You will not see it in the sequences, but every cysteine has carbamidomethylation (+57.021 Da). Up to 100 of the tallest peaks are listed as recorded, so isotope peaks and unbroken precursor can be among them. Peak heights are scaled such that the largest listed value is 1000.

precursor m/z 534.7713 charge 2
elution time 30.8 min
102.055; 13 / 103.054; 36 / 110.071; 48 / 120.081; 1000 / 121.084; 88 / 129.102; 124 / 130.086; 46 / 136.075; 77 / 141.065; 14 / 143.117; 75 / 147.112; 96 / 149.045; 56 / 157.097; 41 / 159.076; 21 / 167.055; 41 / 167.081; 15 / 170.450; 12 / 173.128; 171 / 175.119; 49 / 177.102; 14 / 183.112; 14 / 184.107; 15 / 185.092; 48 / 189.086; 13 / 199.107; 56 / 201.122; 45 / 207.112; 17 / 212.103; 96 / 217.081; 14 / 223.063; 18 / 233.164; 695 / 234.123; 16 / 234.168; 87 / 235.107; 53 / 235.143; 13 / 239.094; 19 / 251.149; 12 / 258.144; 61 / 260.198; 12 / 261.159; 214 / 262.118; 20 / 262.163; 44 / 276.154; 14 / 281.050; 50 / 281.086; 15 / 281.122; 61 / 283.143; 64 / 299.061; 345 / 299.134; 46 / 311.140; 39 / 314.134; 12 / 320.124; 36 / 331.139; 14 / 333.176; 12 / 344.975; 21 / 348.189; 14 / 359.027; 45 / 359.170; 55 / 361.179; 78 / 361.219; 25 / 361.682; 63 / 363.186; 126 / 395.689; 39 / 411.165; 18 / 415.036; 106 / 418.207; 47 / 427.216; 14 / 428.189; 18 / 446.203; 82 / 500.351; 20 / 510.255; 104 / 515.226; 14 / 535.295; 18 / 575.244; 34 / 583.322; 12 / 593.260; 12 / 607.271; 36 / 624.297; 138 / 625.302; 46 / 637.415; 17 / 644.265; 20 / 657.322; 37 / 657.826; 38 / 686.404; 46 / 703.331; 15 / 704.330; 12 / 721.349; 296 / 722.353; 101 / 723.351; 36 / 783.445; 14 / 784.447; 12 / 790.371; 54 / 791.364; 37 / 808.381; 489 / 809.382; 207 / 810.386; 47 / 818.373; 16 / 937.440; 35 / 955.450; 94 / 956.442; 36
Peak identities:
y1: 147.11
y2: 276.15
y3: 363.19
y4: 510.26
y5: 624.30
y6: 721.35
y6++: 361.18
y7: 808.38
y8: 955.45
b2: 261.16
b3: 348.19
y1-H2O: 129.10
y1-NH3: 130.09
y2-H2O: 258.14
y5-NH3: 607.27
y7-H2O: 790.37
y7-H2O++: 395.69
y8-H2O: 937.44
a2: 233.16
internal-SP-CO: 157.10
internal-SP-H2O: 167.08
internal-PN-CO: 184.11
internal-SP: 185.09
internal-SE-CO: 189.09
internal-FS-CO: 207.11
internal-PN: 212.10
internal-SE: 217.08
internal-NF-CO: 234.12
internal-FS: 235.11
internal-NF: 262.12
internal-SPN-H2O: 281.12
internal-SPN: 299.13
internal-PNF: 359.17
internal-FSPN: 446.20
internal-PNFSE: 575.24
E immonium: 102.06
F immonium: 120.08
F immonium 13C: 121.08
a2 13C: 234.17
b2 13C: 262.16
y6++ 13C: 361.68
y5 13C: 625.30
y6 13C: 722.35
y6 13C2: 723.35
y7 13C: 809.38
y7 13C2: 810.39
Peptide call: LFSPNFSEK
ID confidence: firm
Next best: -
PTMs: none
Molecular formula: C50H73N11O15
Theoretical neutral mass: 1067.5288 Da
Precursor mass error: -0.7 ppm
Matched intensity: 71%
Bonds covered: 8 of 8
Source protein: Zinc phosphodiesterase ELAC protein 2 (ELAC2, Q9BQ52)
Residues: 734-742
Measured neutral mass: 1067.528 Da

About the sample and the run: The sample originates from Homo sapiens. The sample: run type: fraction series; strain: MHCC97H; material: cells; health: hepatocellular carcinoma; method: Q Exactive, data-dependent LC-MS/MS. Fragmentation was carried out by HCD.